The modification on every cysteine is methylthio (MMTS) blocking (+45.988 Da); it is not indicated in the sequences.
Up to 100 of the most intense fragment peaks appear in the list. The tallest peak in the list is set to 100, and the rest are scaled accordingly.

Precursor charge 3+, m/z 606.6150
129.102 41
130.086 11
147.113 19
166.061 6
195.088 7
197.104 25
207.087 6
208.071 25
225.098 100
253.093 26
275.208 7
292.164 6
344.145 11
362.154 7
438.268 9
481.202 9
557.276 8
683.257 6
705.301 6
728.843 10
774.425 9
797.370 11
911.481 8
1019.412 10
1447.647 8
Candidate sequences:
- SHHDIDSDHAQHYKK, very high
Mods: none | Mass error: -0.5 ppm | Explained intensity: 84% | Cleavages seen: 8 of 14 | Source protein: Protein transport protein SEC23 (SEC23, P15303) | Protein positions: 310-324
Assignments: y(1) = 147.113, y(2) = 275.208, y(3) = 438.268, y(6) = 774.425, y(7) = 911.481, y(9)(2+) = 557.276, y(12)(2+) = 728.843, y(13)(2+) = 797.370, b(2) = 225.098, b(3) = 362.154, b(6) = 705.301, y(1)-H2O = 129.102, y(1)-NH3 = 130.086, b(2)-H2O = 207.087, b(3)-H2O = 344.145, a(2) = 197.104, int. HD = 253.093, int. YK = 292.164, int. HDID = 481.202

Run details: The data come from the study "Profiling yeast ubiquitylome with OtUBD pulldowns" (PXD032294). Source species: Saccharomyces cerevisiae. Sample details: material: whole cell lysate, affinity pulldown eluate; medium: YPD; time: mid-exponential phase. Protein digestion was performed with trypsin. Spectrometer: Q Exactive.